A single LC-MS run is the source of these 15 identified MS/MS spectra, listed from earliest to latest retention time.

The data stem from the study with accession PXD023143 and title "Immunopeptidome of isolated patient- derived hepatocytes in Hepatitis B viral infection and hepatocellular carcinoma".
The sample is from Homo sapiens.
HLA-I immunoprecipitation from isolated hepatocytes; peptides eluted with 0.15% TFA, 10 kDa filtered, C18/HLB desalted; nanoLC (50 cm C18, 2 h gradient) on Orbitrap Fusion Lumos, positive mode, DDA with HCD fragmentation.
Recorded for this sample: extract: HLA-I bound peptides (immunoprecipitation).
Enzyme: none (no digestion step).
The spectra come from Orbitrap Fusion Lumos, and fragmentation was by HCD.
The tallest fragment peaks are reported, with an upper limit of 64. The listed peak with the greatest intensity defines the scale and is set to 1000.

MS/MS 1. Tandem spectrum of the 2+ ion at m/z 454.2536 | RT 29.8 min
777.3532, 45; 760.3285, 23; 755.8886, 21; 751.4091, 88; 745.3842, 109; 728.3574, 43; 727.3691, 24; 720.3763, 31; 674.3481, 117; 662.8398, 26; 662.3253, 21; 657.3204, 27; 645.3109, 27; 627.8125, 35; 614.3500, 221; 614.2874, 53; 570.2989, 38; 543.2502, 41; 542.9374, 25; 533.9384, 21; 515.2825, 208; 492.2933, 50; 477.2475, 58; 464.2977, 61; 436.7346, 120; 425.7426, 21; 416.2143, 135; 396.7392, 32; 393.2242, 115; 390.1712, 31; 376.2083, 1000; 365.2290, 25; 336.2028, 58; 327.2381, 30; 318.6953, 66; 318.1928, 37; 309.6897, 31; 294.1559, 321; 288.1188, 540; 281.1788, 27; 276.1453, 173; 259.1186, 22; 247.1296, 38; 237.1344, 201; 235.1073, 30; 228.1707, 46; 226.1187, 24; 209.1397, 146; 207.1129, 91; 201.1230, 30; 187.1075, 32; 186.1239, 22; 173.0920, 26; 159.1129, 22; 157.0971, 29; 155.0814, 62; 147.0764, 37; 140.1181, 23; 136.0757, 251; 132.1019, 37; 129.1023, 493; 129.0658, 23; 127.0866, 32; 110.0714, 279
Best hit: GVHVVKPGD
Probability: 99%
Next best: none close
Modifications: none
Molecular formula: C40H66N12O12
Intensity explained: 70%
Precursor neutral mass: 906.493 Da
Order taken from the database: P7-D9
Interpreted peaks: 110.0714 is immonium H; 127.0866 is internal-PG-CO; 129.1023 is a2; 155.0814 is internal-PG; 157.0971 is b2; 209.1397 is internal-VH-CO; 228.1707 is internal-VK; 237.1344 is internal-VH; 276.1453 is b3-H2O; 288.1188 is y3; 294.1559 is b3; 327.2381 is internal-VVK; 336.2028 is internal-VHV; 365.2290 is a4; 376.2083 is y7++; 393.2242 is b4; 416.2143 is y4; 425.7426 is y8++; 464.2977 is a5; 492.2933 is b5; 515.2825 is y5; 614.3500 is y6; 751.4091 is y7

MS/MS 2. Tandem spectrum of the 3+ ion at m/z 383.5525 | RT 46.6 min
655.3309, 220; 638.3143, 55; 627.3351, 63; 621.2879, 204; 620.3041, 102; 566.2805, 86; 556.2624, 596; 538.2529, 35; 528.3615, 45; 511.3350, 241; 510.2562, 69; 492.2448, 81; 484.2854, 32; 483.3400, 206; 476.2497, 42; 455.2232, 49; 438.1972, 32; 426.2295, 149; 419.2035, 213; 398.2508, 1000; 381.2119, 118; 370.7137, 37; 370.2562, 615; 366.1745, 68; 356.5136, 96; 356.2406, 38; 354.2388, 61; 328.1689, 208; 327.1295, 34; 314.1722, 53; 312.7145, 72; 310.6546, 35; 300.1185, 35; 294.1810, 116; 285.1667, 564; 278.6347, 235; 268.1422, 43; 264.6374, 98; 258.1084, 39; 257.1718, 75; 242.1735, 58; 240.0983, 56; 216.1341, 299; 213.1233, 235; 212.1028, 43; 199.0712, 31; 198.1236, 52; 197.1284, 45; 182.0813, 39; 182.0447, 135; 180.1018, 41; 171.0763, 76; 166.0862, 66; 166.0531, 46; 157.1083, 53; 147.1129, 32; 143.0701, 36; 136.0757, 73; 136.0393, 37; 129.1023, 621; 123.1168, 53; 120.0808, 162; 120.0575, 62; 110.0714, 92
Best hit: RQLIQESKF
Probability: 99%
Next best: none close
Modifications: none
Molecular formula: C51H85N15O15
Intensity explained: 49%
Precursor neutral mass: 1147.636 Da
Order taken from the database: R1-Q2
Interpreted peaks: 120.0808 is immonium F; 166.0862 is y1; 198.1236 is internal-SK-H2O; 216.1341 is internal-SK; 240.0983 is internal-QE-H2O; 257.1718 is a2; 258.1084 is internal-QE; 268.1422 is b2-NH3; 285.1667 is b2; 294.1810 is y2; 310.6546 is y5-H2O++; 370.2562 is a3; 381.2119 is y3; 398.2508 is b3; 483.3400 is a4; 492.2448 is y4-H2O; 510.2562 is y4; 511.3350 is b4; 620.3041 is y5-H2O; 621.2879 is y5-NH3; 638.3143 is y5

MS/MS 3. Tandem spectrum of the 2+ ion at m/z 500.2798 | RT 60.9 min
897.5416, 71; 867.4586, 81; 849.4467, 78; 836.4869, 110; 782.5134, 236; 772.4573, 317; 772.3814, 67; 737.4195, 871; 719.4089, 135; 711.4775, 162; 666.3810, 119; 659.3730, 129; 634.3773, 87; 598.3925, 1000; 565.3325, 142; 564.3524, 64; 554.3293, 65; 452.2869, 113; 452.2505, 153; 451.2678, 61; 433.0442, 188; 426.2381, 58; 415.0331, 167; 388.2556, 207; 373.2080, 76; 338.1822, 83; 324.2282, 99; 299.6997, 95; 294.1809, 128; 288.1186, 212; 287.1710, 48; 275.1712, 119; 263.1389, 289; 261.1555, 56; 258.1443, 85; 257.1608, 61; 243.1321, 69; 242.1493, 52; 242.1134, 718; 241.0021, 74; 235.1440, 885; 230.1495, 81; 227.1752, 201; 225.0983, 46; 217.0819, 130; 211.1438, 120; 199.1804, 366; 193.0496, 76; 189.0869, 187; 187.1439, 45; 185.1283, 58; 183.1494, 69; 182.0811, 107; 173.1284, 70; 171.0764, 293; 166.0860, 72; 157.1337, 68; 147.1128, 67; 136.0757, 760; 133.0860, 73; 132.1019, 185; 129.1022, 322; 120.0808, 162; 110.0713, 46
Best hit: YVATIGTKF
Probability: 99%
Next best: none close
Modifications: none
Molecular formula: C48H74N10O13
Intensity explained: 35%
Precursor neutral mass: 998.545 Da
Order taken from the database: G6-T7
Interpreted peaks: 120.0808 is immonium F; 136.0757 is immonium Y; 166.0860 is y1; 235.1440 is a2; 263.1389 is b2; 287.1710 is internal-GTK; 294.1809 is y2; 373.2080 is internal-TIGT; 452.2505 is y4; 565.3325 is y5; 666.3810 is y6; 719.4089 is y7-H2O; 737.4195 is y7; 836.4869 is y8

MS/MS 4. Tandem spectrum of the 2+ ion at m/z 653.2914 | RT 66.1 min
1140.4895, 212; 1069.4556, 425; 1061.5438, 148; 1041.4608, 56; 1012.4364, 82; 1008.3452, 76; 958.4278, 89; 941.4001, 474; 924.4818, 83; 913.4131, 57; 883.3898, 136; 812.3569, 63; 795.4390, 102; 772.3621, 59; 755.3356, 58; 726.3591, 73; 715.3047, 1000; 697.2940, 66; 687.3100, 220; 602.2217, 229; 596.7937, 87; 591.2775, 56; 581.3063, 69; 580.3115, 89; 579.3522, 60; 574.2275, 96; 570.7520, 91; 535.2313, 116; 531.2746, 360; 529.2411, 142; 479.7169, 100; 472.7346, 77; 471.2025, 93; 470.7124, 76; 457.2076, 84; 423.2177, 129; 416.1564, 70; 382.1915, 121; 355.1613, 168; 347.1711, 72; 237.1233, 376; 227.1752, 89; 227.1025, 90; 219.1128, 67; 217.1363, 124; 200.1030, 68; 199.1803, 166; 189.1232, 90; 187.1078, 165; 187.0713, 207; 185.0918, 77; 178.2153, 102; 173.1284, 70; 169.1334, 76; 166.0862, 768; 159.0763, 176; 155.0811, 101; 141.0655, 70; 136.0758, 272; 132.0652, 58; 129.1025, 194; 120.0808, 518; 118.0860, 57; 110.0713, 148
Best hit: GEYDHLPEQAF
Probability: 99%
Next best: none close
Modifications: none
Molecular formula: C59H80N14O20
Intensity explained: 63%
Precursor neutral mass: 1304.568 Da
Order taken from the database: G1-E2, Y3-H5
Interpreted peaks: 110.0713 is immonium H; 120.0808 is immonium F; 136.0758 is immonium Y; 159.0763 is a2; 166.0862 is y1; 187.0713 is b2; 200.1030 is internal-QA; 219.1128 is y2-H2O; 227.1025 is internal-PE; 237.1233 is y2; 347.1711 is y3-H2O; 355.1613 is internal-PEQ; 416.1564 is internal-YDH; 471.2025 is b8++; 529.2411 is internal-YDHL; 535.2313 is b9++; 570.7520 is b10++; 574.2275 is a5; 591.2775 is y5; 602.2217 is b5; 687.3100 is a6; 697.2940 is b6-H2O; 715.3047 is b6; 812.3569 is b7; 941.4001 is b8; 1041.4608 is a9; 1069.4556 is b9; 1140.4895 is b10

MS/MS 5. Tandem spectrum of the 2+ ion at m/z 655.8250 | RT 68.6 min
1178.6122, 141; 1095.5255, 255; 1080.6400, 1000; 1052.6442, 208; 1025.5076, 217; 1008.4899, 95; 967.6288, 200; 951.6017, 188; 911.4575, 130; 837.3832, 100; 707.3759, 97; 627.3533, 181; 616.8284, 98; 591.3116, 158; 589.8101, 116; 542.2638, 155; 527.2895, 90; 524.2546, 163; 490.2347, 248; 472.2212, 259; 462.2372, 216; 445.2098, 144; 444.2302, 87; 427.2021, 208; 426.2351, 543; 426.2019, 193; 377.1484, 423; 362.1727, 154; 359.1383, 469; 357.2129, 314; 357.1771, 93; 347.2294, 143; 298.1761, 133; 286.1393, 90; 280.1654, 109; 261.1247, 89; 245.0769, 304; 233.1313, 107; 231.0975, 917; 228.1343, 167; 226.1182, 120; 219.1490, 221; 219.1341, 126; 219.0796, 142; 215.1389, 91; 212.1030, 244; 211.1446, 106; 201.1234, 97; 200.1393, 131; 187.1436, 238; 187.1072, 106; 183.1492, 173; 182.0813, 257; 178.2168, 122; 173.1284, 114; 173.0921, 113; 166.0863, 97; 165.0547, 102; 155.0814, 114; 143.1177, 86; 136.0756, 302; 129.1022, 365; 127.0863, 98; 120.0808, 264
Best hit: GDINGFSAMAKTV
Probability: 90%
Next best: none close
Modifications: none
Molecular formula: C56H91N15O19S
Intensity explained: 10%
Precursor neutral mass: 1309.635 Da
Order taken from the database: G1-I3, G5-F6, S7-A10, T12-V13
Interpreted peaks: 120.0808 is immonium F; 201.1234 is y2-H2O; 219.1341 is y2; 286.1393 is b3; 347.2294 is y3; 707.3759 is y7; 911.4575 is y9; 1008.4899 is y10-NH3; 1025.5076 is y10

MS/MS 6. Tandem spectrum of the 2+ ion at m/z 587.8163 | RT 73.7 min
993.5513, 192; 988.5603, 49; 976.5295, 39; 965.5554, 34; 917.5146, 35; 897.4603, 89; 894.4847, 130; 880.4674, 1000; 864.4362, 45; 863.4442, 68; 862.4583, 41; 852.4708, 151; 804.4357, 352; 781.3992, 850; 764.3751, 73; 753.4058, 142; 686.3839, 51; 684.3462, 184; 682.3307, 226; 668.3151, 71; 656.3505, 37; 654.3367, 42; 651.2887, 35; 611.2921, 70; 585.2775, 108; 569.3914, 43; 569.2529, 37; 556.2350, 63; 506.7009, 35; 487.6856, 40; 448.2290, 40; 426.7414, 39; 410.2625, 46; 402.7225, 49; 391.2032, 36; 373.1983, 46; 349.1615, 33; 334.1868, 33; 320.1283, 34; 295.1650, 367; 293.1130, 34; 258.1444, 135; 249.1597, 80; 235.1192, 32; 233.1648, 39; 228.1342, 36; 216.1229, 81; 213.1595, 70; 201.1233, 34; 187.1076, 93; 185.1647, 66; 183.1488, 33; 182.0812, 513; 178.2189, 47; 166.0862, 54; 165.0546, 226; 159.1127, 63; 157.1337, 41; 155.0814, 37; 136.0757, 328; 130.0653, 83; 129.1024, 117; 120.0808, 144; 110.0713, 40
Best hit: VPHNYGLVLY
Probability: 99%
Next best: none close
Modifications: none
Molecular formula: C57H83N13O14
Intensity explained: 61%
Precursor neutral mass: 1173.618 Da
Order taken from the database: V1-H3
Interpreted peaks: 110.0713 is immonium H; 136.0757 is immonium Y; 182.0812 is y1; 185.1647 is internal-LV-CO; 213.1595 is internal-LV; 235.1192 is internal-PH; 295.1650 is y2; 334.1868 is b3; 349.1615 is internal-PHN; 391.2032 is b7++; 448.2290 is b4; 611.2921 is b5; 651.2887 is b6-NH3; 668.3151 is b6; 682.3307 is internal-PHNYGL; 753.4058 is a7; 764.3751 is b7-NH3; 781.3992 is b7; 852.4708 is a8; 862.4583 is b8-H2O; 863.4442 is b8-NH3; 880.4674 is b8; 965.5554 is a9; 976.5295 is b9-NH3; 993.5513 is b9

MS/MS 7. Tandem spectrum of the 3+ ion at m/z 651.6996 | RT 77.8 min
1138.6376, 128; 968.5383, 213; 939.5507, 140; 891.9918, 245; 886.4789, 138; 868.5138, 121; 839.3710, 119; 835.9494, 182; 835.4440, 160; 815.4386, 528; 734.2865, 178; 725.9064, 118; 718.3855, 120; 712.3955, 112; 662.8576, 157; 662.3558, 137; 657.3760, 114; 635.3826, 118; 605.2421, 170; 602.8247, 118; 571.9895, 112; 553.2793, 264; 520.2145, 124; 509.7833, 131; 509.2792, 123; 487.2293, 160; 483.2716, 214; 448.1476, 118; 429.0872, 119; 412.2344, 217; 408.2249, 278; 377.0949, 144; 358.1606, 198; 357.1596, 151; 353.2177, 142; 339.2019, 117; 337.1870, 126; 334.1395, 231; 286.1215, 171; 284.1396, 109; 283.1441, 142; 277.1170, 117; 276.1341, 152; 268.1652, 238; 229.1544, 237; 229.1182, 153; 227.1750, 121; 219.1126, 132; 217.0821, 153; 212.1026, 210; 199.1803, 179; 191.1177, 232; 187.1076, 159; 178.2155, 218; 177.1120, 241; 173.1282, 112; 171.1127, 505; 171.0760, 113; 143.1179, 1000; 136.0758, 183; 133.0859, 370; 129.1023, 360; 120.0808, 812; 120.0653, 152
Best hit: AVLDELKVAQAPWKAVNT
Probability: 90%
Next best: none close
Modifications: none
Molecular formula: C89H145N23O26
Intensity explained: 35%
Precursor neutral mass: 1952.077 Da
Order taken from the database: A1-V2, D4-V8, W13-N17
Interpreted peaks: 120.0653 is y1; 143.1179 is a2; 171.1127 is b2; 217.0821 is y2-NH3; 358.1606 is internal-LDE; 408.2249 is y7++; 412.2344 is internal-PWK; 483.2716 is internal-APWK; 718.3855 is y6; 815.4386 is y7; 835.4440 is y15++; 835.9494 is y15++ isotope; 868.5138 is b8; 886.4789 is y8; 891.9918 is y16++; 939.5507 is b9; 1138.6376 is b11

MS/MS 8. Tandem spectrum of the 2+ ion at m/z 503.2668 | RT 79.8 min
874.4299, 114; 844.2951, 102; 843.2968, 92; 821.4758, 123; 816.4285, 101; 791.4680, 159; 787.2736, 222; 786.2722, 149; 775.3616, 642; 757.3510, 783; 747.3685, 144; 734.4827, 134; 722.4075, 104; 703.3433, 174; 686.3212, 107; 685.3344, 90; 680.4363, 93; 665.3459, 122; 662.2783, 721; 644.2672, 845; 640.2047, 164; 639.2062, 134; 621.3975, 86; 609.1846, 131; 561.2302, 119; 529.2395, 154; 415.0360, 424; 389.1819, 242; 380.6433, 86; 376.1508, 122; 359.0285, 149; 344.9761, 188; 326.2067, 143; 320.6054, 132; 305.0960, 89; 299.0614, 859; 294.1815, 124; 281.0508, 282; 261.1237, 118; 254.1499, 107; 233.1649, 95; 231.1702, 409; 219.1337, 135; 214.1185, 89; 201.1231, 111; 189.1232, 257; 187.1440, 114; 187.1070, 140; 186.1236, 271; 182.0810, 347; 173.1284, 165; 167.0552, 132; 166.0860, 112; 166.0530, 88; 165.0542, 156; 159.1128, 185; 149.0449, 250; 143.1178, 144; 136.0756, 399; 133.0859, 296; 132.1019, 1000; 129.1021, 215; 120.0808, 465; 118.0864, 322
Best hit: DPYQGTIVL
Probability: 98%
Next best: none close
Modifications: none
Molecular formula: C46H72N10O15
Intensity explained: 38%
Precursor neutral mass: 1004.519 Da
Order taken from the database: D1-Y3, Q4-G5
Interpreted peaks: 132.1019 is y1; 136.0756 is immonium Y; 231.1702 is y2; 376.1508 is b3; 389.1819 is internal-PYQ; 561.2302 is b5; 644.2672 is b6-H2O; 662.2783 is b6; 747.3685 is a7; 757.3510 is b7-H2O; 775.3616 is b7; 874.4299 is b8

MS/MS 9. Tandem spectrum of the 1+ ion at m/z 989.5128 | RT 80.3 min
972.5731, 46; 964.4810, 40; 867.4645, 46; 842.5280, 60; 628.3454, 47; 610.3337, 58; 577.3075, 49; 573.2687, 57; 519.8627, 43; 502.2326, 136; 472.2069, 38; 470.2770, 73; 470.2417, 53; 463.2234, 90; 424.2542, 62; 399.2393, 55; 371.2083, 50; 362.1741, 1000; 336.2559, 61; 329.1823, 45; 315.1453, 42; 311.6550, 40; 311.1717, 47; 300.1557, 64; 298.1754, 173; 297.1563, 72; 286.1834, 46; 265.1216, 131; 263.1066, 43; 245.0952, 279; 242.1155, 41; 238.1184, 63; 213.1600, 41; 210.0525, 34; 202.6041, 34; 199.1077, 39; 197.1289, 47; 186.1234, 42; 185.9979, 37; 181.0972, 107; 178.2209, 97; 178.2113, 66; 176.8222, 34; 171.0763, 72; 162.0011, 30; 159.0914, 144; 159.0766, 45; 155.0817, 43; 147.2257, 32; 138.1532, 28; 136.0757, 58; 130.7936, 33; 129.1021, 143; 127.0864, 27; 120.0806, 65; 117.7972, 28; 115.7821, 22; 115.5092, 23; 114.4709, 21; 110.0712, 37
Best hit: VLWAGTPM[Oxidation]V
Probability: 99%
Next best: none close
Modifications: oxidation on M8
Molecular formula: C46H72N10O12S
Intensity explained: 56%
Precursor neutral mass: 988.506 Da
Order taken from the database: V1-L2, M8-V9
Interpreted peaks: 159.0766 is internal-GT; 159.0914 is immonium W; 181.0972 is internal-TP-H2O; 199.1077 is internal-TP; 213.1600 is b2; 245.0952 is internal-PM[Oxidation]; 265.1216 is y2; 298.1754 is y3-CH4SO; 315.1453 is internal-WAG; 362.1741 is y3; 371.2083 is internal-LWA; 399.2393 is b3; 463.2234 is y4; 470.2770 is b4; 502.2326 is y5-H2O; 573.2687 is y6-H2O; 610.3337 is b6-H2O; 628.3454 is b6

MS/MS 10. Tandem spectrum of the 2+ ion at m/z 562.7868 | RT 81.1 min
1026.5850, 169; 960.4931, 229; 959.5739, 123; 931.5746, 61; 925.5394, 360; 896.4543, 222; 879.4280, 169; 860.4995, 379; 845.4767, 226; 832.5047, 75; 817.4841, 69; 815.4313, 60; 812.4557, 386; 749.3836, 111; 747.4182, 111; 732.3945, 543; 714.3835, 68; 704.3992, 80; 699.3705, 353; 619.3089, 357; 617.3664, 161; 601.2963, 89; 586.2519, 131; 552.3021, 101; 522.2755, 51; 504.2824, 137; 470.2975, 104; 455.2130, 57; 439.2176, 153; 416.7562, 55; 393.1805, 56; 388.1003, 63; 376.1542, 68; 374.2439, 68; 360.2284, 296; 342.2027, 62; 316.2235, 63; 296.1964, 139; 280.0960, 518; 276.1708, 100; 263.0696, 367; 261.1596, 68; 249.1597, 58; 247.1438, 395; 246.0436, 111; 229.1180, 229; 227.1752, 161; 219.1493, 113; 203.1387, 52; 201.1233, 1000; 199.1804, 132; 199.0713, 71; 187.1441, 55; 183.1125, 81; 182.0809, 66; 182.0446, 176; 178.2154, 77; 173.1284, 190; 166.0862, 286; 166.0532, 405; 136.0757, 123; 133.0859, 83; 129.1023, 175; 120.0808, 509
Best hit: DLFKDIINM[Oxidation]
Probability: 99%
Next best: none close
Modifications: oxidation on M9
Molecular formula: C50H81N11O16S
Intensity explained: 50%
Precursor neutral mass: 1123.559 Da
Order taken from the database: D1-L2
Interpreted peaks: 120.0808 is immonium F; 166.0532 is y1; 199.1804 is internal-II-CO; 201.1233 is a2; 227.1752 is internal-II; 229.1180 is b2; 261.1596 is internal-LF; 263.0696 is y2-NH3; 276.1708 is internal-FK; 280.0960 is y2; 342.2027 is internal-DII; 376.1542 is y3-NH3; 393.1805 is y3; 470.2975 is internal-KDII; 504.2824 is b4; 601.2963 is b5-H2O; 619.3089 is b5; 704.3992 is a6; 714.3835 is b6-H2O; 732.3945 is b6; 749.3836 is y6; 817.4841 is a7; 845.4767 is b7; 879.4280 is y7-NH3; 896.4543 is y7
Probably co-isolated: VTIIFIYEK [z=2] - 439.2176 is y3; 552.3021 is y4; 699.3705 is y5; 812.4557 is y6; 925.5394 is y7; 1026.5850 is y8

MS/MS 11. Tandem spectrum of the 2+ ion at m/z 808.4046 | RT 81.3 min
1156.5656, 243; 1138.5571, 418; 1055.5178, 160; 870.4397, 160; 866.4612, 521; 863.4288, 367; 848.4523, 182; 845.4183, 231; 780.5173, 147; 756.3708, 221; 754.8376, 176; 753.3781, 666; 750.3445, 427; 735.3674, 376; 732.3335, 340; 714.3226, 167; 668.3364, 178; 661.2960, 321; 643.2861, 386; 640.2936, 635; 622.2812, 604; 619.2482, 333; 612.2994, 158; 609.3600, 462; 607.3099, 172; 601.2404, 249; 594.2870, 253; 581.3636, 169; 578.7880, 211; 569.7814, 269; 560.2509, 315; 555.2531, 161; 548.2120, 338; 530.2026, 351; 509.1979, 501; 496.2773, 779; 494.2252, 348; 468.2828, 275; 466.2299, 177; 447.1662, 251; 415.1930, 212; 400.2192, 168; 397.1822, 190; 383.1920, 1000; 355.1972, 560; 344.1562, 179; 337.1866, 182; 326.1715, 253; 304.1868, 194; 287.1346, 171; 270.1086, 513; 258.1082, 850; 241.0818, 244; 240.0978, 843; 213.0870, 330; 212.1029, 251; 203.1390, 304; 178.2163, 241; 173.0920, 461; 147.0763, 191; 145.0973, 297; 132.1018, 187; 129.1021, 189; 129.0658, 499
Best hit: EQPDGLILGM[Oxidation]GGQTAL
Probability: 90%
Next best: none close
Modifications: oxidation on M10
Molecular formula: C68H114N18O25S
Intensity explained: 51%
Precursor neutral mass: 1614.795 Da
Order taken from the database: E1-Q2, P3-L6, G9-Q13
Interpreted peaks: 132.1018 is y1; 203.1390 is y2; 240.0978 is b2-H2O; 241.0818 is b2-NH3; 258.1082 is b2; 270.1086 is internal-PDG; 287.1346 is internal-GQT; 304.1868 is y3; 344.1562 is internal-GGQT; 383.1920 is internal-PDGL; 496.2773 is internal-PDGLI; 509.1979 is b5-H2O; 609.3600 is internal-PDGLIL; 612.2994 is a6; 622.2812 is b6-H2O; 640.2936 is b6; 732.3335 is y8-H2O; 735.3674 is b7-H2O; 750.3445 is y8; 753.3781 is b7; 845.4183 is y9-H2O; 848.4523 is b8-H2O; 863.4288 is y9; 866.4612 is b8

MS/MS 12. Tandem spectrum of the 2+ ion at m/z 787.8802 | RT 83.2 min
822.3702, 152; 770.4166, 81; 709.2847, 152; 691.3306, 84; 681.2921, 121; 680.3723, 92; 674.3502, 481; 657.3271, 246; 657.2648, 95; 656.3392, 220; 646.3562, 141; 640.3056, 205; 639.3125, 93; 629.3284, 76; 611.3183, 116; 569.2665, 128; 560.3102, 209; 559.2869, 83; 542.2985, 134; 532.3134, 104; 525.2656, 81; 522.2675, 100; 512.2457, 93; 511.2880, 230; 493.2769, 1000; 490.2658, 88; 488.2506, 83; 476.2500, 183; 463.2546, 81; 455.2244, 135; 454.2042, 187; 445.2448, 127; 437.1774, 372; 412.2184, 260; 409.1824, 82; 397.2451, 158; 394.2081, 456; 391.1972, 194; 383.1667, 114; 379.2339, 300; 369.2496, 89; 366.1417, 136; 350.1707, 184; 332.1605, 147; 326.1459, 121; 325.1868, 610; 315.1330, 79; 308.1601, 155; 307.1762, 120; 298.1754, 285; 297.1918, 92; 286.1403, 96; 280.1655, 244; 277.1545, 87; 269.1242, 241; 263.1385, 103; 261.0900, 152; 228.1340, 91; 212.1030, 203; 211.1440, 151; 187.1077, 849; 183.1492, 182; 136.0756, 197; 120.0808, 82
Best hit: MEYDGILIAGGPGNPA
Probability: 99%
Next best: none close
Modifications: none
Molecular formula: C69H107N17O23S
Intensity explained: 18%
Precursor neutral mass: 1573.746 Da
Order taken from the database: M1-E2, Y3-I6, P12-N14, P15-A16
Interpreted peaks: 136.0756 is immonium Y; 187.1077 is y2; 261.0900 is b2; 455.2244 is y5; 512.2457 is y6; 569.2665 is y7; 640.3056 is y8; 681.2921 is a6; 709.2847 is b6; 822.3702 is b7

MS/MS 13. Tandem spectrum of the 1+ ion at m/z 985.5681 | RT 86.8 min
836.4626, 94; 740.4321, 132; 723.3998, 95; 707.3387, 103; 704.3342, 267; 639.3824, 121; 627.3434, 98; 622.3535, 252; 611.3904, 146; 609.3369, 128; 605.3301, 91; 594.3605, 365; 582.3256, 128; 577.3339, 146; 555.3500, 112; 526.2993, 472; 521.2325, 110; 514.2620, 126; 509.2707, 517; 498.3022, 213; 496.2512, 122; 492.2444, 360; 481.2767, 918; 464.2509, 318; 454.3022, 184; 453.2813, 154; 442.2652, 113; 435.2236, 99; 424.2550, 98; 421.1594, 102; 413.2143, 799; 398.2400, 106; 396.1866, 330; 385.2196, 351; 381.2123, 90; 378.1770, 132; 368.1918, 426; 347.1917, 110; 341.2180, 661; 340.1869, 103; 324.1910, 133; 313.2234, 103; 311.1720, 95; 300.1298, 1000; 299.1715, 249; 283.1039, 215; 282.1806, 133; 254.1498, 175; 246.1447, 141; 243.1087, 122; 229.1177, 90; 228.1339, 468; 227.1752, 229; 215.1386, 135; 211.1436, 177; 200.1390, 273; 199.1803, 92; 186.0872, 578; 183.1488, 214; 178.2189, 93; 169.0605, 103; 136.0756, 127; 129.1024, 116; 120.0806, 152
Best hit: GQNLLLTNL
Probability: 99%
Next best: none close
Modifications: none
Molecular formula: C43H76N12O14
Intensity explained: 47%
Precursor neutral mass: 984.561 Da
Order taken from the database: G1-Q2, N8-L9
Interpreted peaks: 186.0872 is b2; 228.1339 is y2-H2O; 246.1447 is y2; 300.1298 is b3; 341.2180 is internal-NLL; 347.1917 is y3; 385.2196 is a4; 396.1866 is b4-NH3; 413.2143 is b4; 442.2652 is y4-H2O; 454.3022 is internal-NLLL; 498.3022 is a5; 509.2707 is b5-NH3; 526.2993 is b5; 555.3500 is y5-H2O; 611.3904 is a6; 622.3535 is b6-NH3; 639.3824 is b6; 723.3998 is b7-NH3; 740.4321 is b7; 836.4626 is b8-H2O

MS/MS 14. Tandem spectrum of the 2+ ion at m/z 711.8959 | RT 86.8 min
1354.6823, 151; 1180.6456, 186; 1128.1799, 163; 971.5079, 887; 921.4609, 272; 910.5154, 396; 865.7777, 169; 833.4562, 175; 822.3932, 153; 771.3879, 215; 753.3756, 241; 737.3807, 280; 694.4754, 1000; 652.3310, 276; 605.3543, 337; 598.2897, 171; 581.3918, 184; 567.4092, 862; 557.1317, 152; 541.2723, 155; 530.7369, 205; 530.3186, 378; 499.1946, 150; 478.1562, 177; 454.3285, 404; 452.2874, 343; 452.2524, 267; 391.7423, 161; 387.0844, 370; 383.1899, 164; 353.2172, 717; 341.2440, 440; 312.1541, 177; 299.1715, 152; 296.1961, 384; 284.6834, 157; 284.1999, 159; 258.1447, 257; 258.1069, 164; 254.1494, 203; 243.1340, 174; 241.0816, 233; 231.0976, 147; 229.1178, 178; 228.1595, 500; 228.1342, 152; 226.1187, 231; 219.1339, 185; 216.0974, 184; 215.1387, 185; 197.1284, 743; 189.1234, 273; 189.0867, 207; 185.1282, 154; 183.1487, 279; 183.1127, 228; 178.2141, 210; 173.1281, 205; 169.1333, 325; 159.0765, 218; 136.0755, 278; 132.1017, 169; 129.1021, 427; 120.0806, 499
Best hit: GVPVVPGTDAPITSL
Probability: 90%
Next best: none close
Modifications: none
Molecular formula: C64H107N15O21
Intensity explained: 18%
Precursor neutral mass: 1421.777 Da
Order taken from the database: G1-P3, P6-A10, P11-T13
Interpreted peaks: 129.1021 is a2; 132.1017 is y1; 219.1339 is y2; 254.1494 is b3; 353.2172 is b4; 452.2874 is b5; 530.3186 is y5; 971.5079 is y10

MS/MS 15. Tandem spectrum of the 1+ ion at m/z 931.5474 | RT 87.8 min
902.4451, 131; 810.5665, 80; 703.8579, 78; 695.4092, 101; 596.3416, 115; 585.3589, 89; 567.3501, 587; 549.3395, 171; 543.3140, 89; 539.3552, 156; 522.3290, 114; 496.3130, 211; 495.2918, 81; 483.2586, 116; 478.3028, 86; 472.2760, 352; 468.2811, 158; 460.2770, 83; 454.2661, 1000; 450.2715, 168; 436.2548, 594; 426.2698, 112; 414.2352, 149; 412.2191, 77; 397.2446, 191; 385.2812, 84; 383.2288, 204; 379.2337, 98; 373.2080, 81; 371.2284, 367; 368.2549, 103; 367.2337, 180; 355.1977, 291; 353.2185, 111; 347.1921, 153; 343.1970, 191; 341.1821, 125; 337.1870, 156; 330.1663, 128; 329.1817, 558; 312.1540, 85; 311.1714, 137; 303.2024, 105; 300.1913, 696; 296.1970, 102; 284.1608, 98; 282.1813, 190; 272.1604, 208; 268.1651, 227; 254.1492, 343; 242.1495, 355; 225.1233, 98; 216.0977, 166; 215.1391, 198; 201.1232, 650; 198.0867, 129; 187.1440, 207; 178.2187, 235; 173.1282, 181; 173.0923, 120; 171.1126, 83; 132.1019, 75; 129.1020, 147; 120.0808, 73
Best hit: SLVATLQSL
Probability: 99%
Next best: none close
Modifications: none
Molecular formula: C41H74N10O14
Intensity explained: 47%
Precursor neutral mass: 930.540 Da
Order taken from the database: S1-L2, Q7-S8
Interpreted peaks: 132.1019 is y1; 173.1282 is a2; 201.1232 is b2; 254.1492 is internal-VAT-H2O; 272.1604 is internal-VAT; 300.1913 is b3; 329.1817 is y3-H2O; 343.1970 is internal-TLQ; 347.1921 is y3; 353.2185 is b4-H2O; 371.2284 is b4; 414.2352 is internal-ATLQ; 454.2661 is b5-H2O; 460.2770 is y4; 472.2760 is b5; 543.3140 is y5-H2O; 567.3501 is b6-H2O; 585.3589 is b6; 695.4092 is b7-H2O